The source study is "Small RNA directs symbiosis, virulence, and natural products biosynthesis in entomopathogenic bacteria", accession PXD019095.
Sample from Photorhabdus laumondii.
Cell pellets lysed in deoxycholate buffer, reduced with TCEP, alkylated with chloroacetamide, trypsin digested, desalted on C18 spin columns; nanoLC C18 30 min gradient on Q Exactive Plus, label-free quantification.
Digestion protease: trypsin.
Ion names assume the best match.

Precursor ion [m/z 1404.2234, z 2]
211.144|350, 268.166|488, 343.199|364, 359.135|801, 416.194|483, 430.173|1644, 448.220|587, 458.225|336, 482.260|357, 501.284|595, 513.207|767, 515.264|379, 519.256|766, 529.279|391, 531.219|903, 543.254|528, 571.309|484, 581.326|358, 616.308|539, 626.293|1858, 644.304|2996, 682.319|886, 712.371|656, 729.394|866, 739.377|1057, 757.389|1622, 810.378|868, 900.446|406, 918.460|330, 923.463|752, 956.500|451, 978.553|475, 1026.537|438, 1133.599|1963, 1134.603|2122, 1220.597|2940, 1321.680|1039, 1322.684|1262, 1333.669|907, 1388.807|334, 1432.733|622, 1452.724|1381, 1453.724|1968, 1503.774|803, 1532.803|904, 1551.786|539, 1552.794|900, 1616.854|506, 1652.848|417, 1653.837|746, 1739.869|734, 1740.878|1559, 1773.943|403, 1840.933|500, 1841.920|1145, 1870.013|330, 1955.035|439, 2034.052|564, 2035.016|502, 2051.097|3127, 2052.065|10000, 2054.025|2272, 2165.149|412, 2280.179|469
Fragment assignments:
m/z 448.220: y3 +WDK
m/z 519.256: y4 +A
m/z 682.319: y5 +Y
m/z 810.378: y6 +Q
m/z 923.463: y7 +I
m/z 1133.599: y9 +PI
m/z 1321.680: y11 +TS
m/z 1452.724: y12 +M
m/z 1551.786: y13 +V
m/z 1652.848: y14 +T
m/z 1739.869: y15 +S
m/z 1840.933: y16 +T
m/z 343.199: b4
m/z 529.279: b5 +W
m/z 644.304: b6 +D
m/z 757.389: b7 +I
m/z 268.166: b3-18
m/z 626.293: b6-18
m/z 739.377: b7-18
m/z 501.284: a5
m/z 616.308: a6
m/z 729.394: a7
m/z 359.135: internal-GWD
m/z 416.194: internal-TAGW
m/z 430.173: internal-AGWD
m/z 1134.603: y9 isotope
m/z 1322.684: y11 isotope
m/z 1453.724: y12 isotope
m/z 1552.794: y13 isotope
m/z 1653.837: y14 isotope
Best candidate: ITAGWDIPLTSTVMTSPIIQYAWDK (confidence 0.99)
Explained intensity: 47%
Cleavages seen: 16 of 24
From protein: Autotransporter domain-containing protein (GPY51_04790, A0A6L9JJC8)
Taxon: Photorhabdus laumondii
Measured neutral mass: 2806.432 Da
Residues whose order the peaks leave open: I1-G4, P8-L9, T15-S16, P17-I18, W23-K25